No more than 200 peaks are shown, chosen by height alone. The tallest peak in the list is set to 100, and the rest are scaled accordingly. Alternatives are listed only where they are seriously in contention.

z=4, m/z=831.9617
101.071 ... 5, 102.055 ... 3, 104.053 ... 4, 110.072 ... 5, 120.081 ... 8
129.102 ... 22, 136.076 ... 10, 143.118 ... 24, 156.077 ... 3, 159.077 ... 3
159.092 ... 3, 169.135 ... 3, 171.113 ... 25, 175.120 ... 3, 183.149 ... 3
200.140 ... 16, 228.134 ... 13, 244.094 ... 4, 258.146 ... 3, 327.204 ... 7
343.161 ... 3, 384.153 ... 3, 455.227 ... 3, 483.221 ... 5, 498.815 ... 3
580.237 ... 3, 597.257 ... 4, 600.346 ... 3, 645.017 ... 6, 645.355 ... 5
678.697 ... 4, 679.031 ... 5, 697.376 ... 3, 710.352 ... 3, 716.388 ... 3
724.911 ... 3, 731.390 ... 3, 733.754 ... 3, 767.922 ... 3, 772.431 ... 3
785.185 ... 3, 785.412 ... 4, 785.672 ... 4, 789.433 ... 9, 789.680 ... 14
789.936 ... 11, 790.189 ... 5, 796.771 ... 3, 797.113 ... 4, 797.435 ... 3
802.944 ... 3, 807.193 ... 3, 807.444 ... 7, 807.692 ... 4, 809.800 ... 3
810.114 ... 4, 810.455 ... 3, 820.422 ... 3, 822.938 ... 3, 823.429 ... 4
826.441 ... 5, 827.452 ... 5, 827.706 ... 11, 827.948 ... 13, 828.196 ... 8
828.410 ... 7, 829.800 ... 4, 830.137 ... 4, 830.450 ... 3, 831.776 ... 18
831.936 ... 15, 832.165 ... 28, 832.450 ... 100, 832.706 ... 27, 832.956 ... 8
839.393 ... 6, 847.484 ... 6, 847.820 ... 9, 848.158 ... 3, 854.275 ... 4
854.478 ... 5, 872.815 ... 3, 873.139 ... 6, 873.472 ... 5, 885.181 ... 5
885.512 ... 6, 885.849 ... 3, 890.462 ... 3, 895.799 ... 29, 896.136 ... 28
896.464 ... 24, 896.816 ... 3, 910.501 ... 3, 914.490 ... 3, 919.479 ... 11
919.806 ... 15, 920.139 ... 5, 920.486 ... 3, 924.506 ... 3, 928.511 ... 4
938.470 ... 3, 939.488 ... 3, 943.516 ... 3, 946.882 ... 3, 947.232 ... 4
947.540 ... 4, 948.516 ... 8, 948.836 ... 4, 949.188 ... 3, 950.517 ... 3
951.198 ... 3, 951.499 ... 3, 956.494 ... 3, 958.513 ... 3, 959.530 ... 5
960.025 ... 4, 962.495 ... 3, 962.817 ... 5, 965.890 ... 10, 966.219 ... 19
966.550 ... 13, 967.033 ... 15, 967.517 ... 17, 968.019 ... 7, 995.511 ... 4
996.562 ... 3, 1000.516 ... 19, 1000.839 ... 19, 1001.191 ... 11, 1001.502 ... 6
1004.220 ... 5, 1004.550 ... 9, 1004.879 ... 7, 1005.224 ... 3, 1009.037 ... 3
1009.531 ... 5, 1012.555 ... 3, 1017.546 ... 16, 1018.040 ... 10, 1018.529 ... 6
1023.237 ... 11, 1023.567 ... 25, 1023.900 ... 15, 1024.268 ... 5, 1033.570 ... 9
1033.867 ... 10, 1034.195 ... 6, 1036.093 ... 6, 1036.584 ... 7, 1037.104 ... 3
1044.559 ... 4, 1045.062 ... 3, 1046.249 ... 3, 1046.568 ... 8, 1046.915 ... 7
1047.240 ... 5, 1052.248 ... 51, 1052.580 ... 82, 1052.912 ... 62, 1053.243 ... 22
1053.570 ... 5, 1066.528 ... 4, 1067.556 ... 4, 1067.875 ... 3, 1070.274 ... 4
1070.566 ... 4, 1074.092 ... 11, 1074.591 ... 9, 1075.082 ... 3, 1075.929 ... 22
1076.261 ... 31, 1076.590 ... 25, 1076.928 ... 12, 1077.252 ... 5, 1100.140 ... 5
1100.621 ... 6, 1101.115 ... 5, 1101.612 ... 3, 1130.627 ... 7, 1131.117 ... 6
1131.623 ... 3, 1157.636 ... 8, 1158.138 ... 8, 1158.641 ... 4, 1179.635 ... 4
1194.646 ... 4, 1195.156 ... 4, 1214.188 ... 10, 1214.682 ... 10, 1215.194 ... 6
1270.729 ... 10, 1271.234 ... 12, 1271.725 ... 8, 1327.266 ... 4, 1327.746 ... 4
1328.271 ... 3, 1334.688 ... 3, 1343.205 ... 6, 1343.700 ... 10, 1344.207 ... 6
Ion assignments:
175.120: y1
498.815: y8^2
1036.093: y17^2
1100.140: y18^2
733.754: y18^3
1157.636: y19^2
1214.188: y20^2
809.800: y20^3
1270.729: y21^2
847.484: y21^3
1327.266: y22^2
885.181: y22^3
946.882: y24^3
965.890: y25^3
1004.220: y26^3
1023.237: y27^3
1052.248: y28^3
789.433: y28^4
1075.929: y29^3
807.193: y29^4
171.113: b2
258.146: b3
1334.688: b25^2
967.517: b19-H2O^2
1018.529: b20-NH3^2
143.118: a2
827.706: prec-NH3^4
101.071: immonium Q
102.055: immonium E
120.081: immonium F
789.680: y28^4 13C
789.936: y28^4 13C2
790.189: y28^4 13C3
807.444: y29^4 13C
807.692: y29^4 13C2
847.820: y21^3 13C
848.158: y21^3 13C2
885.512: y22^3 13C
885.849: y22^3 13C2
966.219: y25^3 13C
966.550: y25^3 13C2
968.019: b19-H2O^2 13C
1004.550: y26^3 13C
1004.879: y26^3 13C2
1023.567: y27^3 13C
1023.900: y27^3 13C2
1052.580: y28^3 13C
1052.912: y28^3 13C2
1053.243: y28^3 13C3
1076.261: y29^3 13C
1076.590: y29^3 13C2
1076.928: y29^3 13C3
1158.138: y19^2 13C
1158.641: y19^2 13C2
1214.682: y20^2 13C
1215.194: y20^2 13C2
1271.234: y21^2 13C
1271.725: y21^2 13C2
Top candidate: VASGDGGQIIIDKAEEVLRTEFPELKIQLR 90%
Modified residues: none; Formula: C147H246N40O47; Mass error: +2.6 ppm; Protein's organism: Akkermansia muciniphila; Neutral mass: 3323.818 Da; Order not fixed by the main ion series: G7-Q8, A14-F22, P23-L25, K26-L29

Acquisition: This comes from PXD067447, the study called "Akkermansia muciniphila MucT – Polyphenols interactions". The sample material stems from Akkermansia muciniphila ATCC BAA-835. Experimental condition: strain: MucT (ATCC BAA-835); material: cells; medium: basal medium; treatment: vehicle control; time: 21 h. The sample was digested using trypsin. Spectra were acquired by HCD fragmentation; the instrument was Orbitrap Exploris 480.